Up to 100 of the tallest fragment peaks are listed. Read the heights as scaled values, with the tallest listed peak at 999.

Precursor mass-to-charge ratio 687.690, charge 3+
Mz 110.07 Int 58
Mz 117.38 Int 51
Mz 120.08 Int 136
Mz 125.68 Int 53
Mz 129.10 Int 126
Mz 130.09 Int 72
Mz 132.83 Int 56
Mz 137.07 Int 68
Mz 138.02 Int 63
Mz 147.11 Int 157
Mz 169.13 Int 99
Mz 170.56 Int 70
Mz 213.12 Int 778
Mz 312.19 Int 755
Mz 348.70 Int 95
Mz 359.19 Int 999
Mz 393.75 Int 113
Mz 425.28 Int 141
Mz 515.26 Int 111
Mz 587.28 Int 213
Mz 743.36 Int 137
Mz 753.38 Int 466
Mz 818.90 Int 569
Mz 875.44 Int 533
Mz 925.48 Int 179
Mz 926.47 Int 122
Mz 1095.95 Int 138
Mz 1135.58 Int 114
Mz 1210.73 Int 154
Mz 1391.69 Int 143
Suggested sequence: [+42.0106]-AVVLMSHLGRPDGVPMPDK - 0.90
Modifications: acetylation on the N-terminus; Molecular formula: C90H149N25O26S2; Monoisotopic mass: 2060.0547 Da; Protein: Phosphoglycerate kinase 2 (PGK2, P07205); Protein's organism: Homo sapiens; Neutral mass: 2060.048 Da; Order taken from the database: A1-V2, S6-V14, P15-M16, P17-D18
Fragment annotation:
- 110.07: Imm-H
- 129.10: y1-H2O
- 130.09: y1-NH3
- 147.11: y1
- 213.12: b2
- 312.19: b3
- 359.19: y3
- 425.28: b4
- 587.28: y5
- 753.38: y14++
- 818.90: y15++
- 875.44: y16++

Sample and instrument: The sample material stems from Homo sapiens. Digestion of the proteins employed trypsin. Fragmentation was done with HCD.